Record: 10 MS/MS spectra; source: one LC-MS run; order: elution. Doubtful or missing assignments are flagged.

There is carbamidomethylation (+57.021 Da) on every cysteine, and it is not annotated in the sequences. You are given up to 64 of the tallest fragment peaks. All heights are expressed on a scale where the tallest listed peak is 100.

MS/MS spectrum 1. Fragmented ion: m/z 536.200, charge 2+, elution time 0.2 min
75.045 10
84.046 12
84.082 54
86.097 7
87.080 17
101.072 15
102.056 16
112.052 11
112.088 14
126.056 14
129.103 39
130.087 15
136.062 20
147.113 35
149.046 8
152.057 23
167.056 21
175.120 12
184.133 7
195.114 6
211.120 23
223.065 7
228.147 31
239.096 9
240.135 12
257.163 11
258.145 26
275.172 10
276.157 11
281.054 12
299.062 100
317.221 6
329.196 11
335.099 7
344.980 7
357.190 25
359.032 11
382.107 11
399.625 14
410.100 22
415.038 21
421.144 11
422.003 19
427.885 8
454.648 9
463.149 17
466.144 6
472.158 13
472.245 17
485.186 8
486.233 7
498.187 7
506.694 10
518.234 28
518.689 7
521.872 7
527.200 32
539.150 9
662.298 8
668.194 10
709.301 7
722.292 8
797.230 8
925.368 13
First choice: AREEEEQK with an iron(III) ion in place of three protons (+52.911 Da); the site is not settled (confidence 0.90)
From protein: 28 kDa heat- and acid-stable phosphoprotein (PDAP1, Q13442)
Species: Homo sapiens
What each peak is: immonium E-H2O (84.046); immonium K-NH3 (84.082); immonium Q (101.072); immonium E (102.056); immonium R-NH3 (112.088); y1-H2O (129.103); y1-NH3 (130.087); y1 (147.113); b2-NH3 (211.120); b2 (228.147); y2-H2O (257.163); y2-NH3 (258.145); y2 (275.172); a3 (382.107); b3 (410.100); b7++ (463.149); precursor-H2O++ (527.200); b4 (539.150); y5 (662.298); b5 (668.194); b6 (797.230)

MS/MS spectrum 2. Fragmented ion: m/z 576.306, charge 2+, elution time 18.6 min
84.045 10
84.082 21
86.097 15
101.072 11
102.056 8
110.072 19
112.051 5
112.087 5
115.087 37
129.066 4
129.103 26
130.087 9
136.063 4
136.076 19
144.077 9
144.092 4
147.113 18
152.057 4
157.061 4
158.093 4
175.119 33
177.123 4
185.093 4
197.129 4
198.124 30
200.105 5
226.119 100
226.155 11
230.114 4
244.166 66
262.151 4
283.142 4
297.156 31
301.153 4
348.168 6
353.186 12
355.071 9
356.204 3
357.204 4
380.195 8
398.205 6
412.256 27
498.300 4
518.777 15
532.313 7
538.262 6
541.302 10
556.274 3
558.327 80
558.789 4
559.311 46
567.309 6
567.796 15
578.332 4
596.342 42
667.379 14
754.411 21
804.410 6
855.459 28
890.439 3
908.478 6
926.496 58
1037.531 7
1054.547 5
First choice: PQATSAPSPAPK (confidence 0.99)
Theoretical neutral mass: 1150.5982 Da
What each peak is: immonium Q-NH3 (84.045); immonium K-NH3 (84.082); immonium Q (101.072); y1-H2O (129.103); y1-NH3 (130.087); y1 (147.113); PS internal (185.093); a2 (198.124); QA internal (200.105); b2 (226.119); y2-H2O (226.155); y2 (244.166); QAT-H2O internal (283.142); b3 (297.156); QAT internal (301.153); b4-H2O (380.195); b4 (398.205); y4 (412.256); y11-H2O++ (518.777); b6-H2O (538.262); b6 (556.274); precursor-NH3++ (567.796); y6-H2O (578.332); y6 (596.342); y7 (667.379); y8 (754.411); y9 (855.459); b10-H2O (890.439); y10-H2O (908.478); y10 (926.496); y11-NH3 (1037.531); y11 (1054.547)

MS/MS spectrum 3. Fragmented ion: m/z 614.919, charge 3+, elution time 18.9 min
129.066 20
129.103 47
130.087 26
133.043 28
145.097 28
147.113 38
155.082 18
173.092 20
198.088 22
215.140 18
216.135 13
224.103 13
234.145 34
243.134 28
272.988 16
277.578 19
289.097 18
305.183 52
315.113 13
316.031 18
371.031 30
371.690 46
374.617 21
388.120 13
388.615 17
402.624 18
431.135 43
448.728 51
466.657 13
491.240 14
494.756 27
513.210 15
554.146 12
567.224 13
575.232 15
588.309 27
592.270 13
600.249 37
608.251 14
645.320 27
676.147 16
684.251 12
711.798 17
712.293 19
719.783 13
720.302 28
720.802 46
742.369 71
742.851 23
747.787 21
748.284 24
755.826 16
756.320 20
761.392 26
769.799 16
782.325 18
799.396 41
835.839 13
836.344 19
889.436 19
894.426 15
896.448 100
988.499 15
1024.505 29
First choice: not identified

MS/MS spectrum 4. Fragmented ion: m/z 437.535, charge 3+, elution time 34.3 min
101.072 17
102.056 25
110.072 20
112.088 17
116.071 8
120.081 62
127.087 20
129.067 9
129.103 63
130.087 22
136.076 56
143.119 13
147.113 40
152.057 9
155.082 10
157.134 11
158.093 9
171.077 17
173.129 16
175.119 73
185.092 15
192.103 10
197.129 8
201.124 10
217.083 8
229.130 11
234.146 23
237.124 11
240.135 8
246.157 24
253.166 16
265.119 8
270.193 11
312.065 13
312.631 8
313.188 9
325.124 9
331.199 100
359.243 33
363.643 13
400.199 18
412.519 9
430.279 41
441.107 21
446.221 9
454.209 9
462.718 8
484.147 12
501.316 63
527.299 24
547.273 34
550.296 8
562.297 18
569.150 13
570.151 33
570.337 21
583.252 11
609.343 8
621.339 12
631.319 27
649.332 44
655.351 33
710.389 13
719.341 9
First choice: KEEELQAALAR and an iron(III) ion in place of three protons (+52.911 Da), position not fixed by the fragments (confidence 0.90)
What each peak is: immonium Q (101.072); immonium E (102.056); immonium R-NH3 (112.088); y1-NH3 (158.093); y1 (175.119); b3-H2O++ (185.092); y2-NH3 (229.130); b2-H2O (240.135); y2 (246.157); LQA internal (313.188); y3 (359.243); y4 (430.279); y8++ (462.718); y5 (501.316); b4 (569.150)

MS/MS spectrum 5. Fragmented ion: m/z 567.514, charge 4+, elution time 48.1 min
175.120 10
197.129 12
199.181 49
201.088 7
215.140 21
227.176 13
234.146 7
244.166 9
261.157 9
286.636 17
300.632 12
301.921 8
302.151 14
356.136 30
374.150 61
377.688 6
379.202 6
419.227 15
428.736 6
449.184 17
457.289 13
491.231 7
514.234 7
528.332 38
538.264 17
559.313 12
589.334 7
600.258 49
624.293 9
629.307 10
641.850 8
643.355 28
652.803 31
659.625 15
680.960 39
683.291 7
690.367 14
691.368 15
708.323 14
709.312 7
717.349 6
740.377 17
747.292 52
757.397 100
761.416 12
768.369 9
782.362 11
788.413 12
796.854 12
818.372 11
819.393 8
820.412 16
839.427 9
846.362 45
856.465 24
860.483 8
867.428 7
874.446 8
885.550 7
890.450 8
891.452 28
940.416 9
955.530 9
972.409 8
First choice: IIPGFM[Oxidation]CQGGDFTRHN[Deamidated]GTGGK (confidence 0.85)
Theoretical neutral mass: 2266.0259 Da
From protein: Peptidyl-prolyl cis-trans isomerase A (PPIA, P62937)
Species: Homo sapiens
What each peak is: a2 (199.181); b2 (227.176); y3 (261.157); y5 (419.227); y10++ (538.264); y12++ (624.293); y13++ (652.803); y19+++ (680.960); y14-NH3++ (708.323); y15++ (796.854); y18-CH4SO++ (940.416); y18++ (972.409)

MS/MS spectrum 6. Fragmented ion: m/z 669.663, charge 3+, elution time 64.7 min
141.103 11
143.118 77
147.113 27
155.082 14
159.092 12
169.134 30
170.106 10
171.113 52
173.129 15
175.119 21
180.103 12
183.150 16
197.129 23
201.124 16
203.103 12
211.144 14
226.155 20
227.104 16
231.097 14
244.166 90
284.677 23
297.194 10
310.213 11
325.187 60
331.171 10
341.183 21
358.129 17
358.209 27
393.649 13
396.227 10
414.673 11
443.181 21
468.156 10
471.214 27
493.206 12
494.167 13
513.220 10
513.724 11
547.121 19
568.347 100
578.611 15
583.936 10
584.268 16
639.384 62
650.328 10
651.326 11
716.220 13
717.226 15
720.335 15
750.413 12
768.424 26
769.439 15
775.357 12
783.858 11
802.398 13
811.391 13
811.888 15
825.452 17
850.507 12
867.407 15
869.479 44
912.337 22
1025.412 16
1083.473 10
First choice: VAPEEHPVLLTEAPLNPK with an iron(III) ion in place of three protons (+52.911 Da); the site is not settled (confidence 0.90)
What each peak is: a2 (143.118); y1 (147.113); PV-CO internal (169.134); b2 (171.113); PL-CO internal (183.150); PV internal (197.129); TE-CO internal (203.103); PL internal (211.144); y2-H2O (226.155); PE internal (227.104); TE internal (231.097); y2 (244.166); y5++ (284.677); PVL internal (310.213); PLN internal (325.187); y3-NH3 (341.183); y3 (358.209); APLN internal (396.227); b9++ (513.220); b9++ 13C (513.724); y5 (568.347); y6 (639.384); b6 (716.220); b13++ (720.335); y7-H2O (750.413); y7 (768.424); y8 (869.479); b8 (912.337); b9 (1025.412)

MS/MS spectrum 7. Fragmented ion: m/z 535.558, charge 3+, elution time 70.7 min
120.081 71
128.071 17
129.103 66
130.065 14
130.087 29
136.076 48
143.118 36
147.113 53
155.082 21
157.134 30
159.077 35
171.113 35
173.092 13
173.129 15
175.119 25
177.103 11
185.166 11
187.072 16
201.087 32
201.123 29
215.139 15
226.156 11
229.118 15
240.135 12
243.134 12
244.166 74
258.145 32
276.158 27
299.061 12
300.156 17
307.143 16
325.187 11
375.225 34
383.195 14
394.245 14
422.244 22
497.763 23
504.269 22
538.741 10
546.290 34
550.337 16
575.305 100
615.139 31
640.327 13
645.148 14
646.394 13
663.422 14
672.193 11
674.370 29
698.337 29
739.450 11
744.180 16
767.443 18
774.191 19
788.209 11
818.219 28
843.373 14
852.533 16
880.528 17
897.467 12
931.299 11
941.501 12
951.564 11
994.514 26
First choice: GQFSTDELVAEVEK and an iron(III) ion in place of three protons (+52.911 Da), position not fixed by the fragments (confidence 0.90)
What each peak is: immonium F (120.081); y1-H2O (129.103); y2-NH3++ (130.065); y1-NH3 (130.087); y1 (147.113); y2-H2O (258.145); y2 (276.158); VAE internal (300.156); y3 (375.225); y4 (504.269); y5 (575.305); y6 (674.370); b7 (818.219); b8 (931.299)

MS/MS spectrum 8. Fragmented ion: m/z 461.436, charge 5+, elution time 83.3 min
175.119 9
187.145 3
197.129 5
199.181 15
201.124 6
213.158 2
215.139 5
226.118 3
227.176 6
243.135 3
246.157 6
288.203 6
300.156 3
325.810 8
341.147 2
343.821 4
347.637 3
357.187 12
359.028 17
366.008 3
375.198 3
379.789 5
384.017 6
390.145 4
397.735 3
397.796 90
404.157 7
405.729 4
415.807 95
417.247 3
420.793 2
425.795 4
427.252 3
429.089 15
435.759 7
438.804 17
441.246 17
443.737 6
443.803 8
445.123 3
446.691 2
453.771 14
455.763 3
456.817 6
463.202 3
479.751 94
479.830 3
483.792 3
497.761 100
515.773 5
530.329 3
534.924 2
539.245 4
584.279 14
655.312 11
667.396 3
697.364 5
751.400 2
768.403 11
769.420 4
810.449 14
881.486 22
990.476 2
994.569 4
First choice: LLSRPQDALEGVVLSPSLEAR with an iron(III) ion in place of three protons (+52.911 Da); the site is not settled (confidence 0.40)
What each peak is: y1 (175.119); a2 (199.181); b2 (227.176); y2 (246.157); b7++ (405.729); b8++ (441.246); y8++ (463.202); b7 (810.449); b8 (881.486); b9 (994.569)

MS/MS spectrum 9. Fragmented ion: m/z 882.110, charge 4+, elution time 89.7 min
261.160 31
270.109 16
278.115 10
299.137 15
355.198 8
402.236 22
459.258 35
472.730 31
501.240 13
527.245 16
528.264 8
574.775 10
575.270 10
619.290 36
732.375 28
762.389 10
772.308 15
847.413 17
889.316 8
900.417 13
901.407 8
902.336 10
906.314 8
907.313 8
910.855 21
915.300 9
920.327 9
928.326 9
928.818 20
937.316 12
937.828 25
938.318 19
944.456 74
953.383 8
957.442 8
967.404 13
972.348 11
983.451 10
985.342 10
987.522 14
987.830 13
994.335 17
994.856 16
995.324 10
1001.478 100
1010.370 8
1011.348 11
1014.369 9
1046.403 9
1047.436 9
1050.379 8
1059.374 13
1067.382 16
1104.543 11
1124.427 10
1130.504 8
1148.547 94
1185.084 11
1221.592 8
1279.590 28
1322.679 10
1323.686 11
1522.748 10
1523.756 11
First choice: LFPNSLDQTDM[Oxidation]HGDSEYNIMFGPDICGPGTK with an iron(III) ion in place of three protons (+52.911 Da); the site is not settled (confidence 0.40)
What each peak is: b2 (261.160); GPD internal (270.109); YN internal (278.115); PNS internal (299.137); y4 (402.236); y5 (459.258); y9++ (472.730); y10++ (501.240); PNSLD internal (527.245); y11++ (574.775); y6 (619.290); y7 (732.375); y8 (847.413); b16-NH3++ (920.327); y9 (944.456); y10-H2O (983.451); y10 (1001.478); b17++ (1010.370); b18++ (1067.382); y20++ (1124.427); y11 (1148.547); y12 (1279.590)

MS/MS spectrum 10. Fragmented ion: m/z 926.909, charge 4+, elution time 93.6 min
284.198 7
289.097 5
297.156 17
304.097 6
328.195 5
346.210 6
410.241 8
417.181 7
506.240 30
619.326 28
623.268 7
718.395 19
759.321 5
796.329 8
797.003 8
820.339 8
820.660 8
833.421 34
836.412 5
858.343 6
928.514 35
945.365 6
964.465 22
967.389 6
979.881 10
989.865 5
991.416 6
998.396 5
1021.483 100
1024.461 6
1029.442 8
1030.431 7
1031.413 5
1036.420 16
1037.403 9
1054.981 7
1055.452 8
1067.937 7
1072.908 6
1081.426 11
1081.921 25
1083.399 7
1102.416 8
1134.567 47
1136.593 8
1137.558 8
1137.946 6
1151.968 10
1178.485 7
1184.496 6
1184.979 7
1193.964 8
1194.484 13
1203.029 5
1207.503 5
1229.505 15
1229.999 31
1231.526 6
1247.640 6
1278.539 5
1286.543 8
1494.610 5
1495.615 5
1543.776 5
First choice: AIVDCGFEHPSEVQHECIPQAILGMDVLCQAK plus an iron(III) ion in place of three protons (+52.911 Da), site not determined (confidence 0.40)
What each peak is: b3 (284.198); CQ internal (289.097); PQA internal (297.156); GMD internal (304.097); y3 (346.210); IPQA internal (410.241); LGMD internal (417.181); y4 (506.240); y5 (619.326); y6 (718.395); b20+++ (796.329); y7 (833.421); y8 (964.465); y9 (1021.483); b9 (1029.442); b18-NH3++ (1072.908); b18++ (1081.426); b18++ 13C (1081.921); y10 (1134.567); b20-H2O++ (1184.979); b20++ (1193.964); b21++ (1229.505); b21++ 13C (1229.999); y11 (1247.640)

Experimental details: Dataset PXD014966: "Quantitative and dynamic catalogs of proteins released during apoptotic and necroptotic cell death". The sample was prepared from Homo sapiens. Conditions of this sample: treatment: vehicle (DMSO); time: 7 h; method: label-free. Protein cleavage by trypsin. The fragments were produced by HCD.